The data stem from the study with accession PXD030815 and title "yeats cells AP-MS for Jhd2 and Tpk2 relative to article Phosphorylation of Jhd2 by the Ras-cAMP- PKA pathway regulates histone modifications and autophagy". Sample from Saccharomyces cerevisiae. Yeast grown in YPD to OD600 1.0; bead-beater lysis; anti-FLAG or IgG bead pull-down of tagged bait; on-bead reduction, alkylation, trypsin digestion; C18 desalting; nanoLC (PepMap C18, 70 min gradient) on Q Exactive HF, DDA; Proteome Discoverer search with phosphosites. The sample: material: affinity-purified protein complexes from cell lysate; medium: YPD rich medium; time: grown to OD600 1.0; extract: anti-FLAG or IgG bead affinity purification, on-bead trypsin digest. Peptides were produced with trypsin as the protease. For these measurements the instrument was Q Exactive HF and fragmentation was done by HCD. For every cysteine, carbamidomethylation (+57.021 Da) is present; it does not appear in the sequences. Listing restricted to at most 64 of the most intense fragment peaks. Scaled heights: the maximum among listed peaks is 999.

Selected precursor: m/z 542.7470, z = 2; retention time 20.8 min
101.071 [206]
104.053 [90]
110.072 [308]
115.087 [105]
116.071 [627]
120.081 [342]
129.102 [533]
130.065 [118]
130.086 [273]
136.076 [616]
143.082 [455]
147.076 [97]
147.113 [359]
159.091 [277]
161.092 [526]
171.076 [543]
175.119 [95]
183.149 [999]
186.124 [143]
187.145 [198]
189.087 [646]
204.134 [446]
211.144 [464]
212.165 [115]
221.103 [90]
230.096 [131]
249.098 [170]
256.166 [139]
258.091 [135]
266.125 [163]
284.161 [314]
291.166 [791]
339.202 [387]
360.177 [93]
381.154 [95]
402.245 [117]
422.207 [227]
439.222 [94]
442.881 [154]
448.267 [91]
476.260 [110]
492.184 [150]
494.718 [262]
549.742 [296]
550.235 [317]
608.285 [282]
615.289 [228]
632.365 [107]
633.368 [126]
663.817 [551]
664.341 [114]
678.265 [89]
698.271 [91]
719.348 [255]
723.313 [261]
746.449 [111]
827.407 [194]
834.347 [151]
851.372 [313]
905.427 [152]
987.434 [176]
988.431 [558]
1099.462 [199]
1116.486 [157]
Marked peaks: 120.081 imm. F, 136.076 imm. Y, 175.119 y1, 230.096 a2, 258.091 b2, 402.245 y3, 664.341 y5, 827.407 y6, 987.434 y7
Call: PCYFDINR
Match confidence: likely, 75%